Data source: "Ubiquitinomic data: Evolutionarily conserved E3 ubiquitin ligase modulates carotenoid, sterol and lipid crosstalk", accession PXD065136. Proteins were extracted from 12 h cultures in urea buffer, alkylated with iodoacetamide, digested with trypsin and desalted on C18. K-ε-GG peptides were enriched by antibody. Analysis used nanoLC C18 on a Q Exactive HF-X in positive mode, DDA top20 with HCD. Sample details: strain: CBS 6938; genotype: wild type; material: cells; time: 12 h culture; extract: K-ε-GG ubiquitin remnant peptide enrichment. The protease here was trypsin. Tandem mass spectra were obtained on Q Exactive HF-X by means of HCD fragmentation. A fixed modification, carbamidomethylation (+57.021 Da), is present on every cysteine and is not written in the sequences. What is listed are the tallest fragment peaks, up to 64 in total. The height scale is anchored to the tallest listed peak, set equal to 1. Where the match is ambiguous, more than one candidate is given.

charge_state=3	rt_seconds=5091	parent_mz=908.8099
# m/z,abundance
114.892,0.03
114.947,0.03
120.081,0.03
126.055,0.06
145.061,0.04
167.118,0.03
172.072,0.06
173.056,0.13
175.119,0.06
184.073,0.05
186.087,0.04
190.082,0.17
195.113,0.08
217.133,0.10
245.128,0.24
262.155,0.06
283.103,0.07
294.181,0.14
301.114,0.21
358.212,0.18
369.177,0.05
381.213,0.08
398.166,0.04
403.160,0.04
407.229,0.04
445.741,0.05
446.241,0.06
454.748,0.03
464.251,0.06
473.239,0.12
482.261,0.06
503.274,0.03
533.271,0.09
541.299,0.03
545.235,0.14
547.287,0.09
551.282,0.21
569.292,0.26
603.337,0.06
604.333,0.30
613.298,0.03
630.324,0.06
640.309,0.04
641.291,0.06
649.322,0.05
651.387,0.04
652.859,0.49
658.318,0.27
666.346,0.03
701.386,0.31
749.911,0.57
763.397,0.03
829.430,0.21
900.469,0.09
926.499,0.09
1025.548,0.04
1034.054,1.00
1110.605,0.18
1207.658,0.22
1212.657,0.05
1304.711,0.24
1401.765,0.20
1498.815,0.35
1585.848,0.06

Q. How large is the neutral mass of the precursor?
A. With 1.00728 as the proton mass, (m/z − 1.00728) × 3 = 2723.408 Da.

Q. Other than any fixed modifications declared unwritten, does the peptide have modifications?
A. Yes, specifically a diglycine remnant of ubiquitin on K23.

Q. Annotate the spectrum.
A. 1034.054 -> y18++ | 749.911 -> y12++ | 652.859 -> y10++ | 1498.815 -> y12+ | 701.386 -> y11++ | 604.333 -> y9++ | 658.318 -> b6+ | 569.292 -> int. PPVSTS | 1304.711 -> y10+ | 245.128 -> int. PF | 1207.658 -> y9+ | 301.114 -> b3+ | 829.430 -> y5+ | 1401.765 -> y11+ | 358.212 -> int. PFL | 1110.605 -> y8+ | 545.235 -> b5+ | 294.181 -> int. PPV | 173.056 -> b2+ | 217.133 -> int. PF-CO | 900.469 -> y6+ | 195.113 -> int. PP | 381.213 -> int. PPVS | 283.103 -> b3-H2O+ | 175.119 -> y1+ | 1585.848 -> y13+ | 482.261 -> int. PPVST | 630.324 -> a6+ | 641.291 -> b6-NH3+ | 603.337 -> y3+ | 1212.657 -> y21++ | 398.166 -> b4+ | 1025.548 -> y18-NH3++ | 145.061 -> a2+ | 651.387 -> int. PFLPPV | 640.309 -> b6-H2O+ | 186.087 -> int. GQ | 167.118 -> int. PP-CO | 120.081 -> imm. F

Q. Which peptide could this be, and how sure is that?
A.
#1 DGQPFLPPVSTSPPPPPIAPEWK[GG]R - 0.99